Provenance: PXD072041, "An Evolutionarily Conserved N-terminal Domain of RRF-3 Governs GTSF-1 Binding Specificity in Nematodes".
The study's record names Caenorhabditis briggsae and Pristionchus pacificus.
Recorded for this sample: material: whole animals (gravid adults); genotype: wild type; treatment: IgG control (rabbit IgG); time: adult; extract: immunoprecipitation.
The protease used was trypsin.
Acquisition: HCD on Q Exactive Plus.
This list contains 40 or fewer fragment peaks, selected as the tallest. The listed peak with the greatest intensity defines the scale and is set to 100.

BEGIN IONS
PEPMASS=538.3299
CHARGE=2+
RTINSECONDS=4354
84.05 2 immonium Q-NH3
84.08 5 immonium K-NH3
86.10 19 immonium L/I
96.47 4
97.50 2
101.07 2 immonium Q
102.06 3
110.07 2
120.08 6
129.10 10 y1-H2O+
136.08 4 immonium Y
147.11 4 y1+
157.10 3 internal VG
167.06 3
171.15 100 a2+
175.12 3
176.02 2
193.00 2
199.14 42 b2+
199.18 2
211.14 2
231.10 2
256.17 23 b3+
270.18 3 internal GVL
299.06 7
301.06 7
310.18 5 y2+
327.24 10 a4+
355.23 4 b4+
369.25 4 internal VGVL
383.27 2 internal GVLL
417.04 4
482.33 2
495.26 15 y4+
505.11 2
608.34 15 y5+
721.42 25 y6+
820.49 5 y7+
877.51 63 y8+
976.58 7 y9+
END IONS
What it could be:
  VVGVLLGQYK - 0.99
PTMs: none
Chemical formula: C51H86N12O13
Intensity explained: 87%
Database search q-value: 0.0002
From protein: 26S proteasome non-ATPase regulatory subunit 7 (WBGene00113219, A0A2A6BKF4)
Residues: 67-76
Taxon: Pristionchus pacificus
Stretches of unproven order: G7-Q8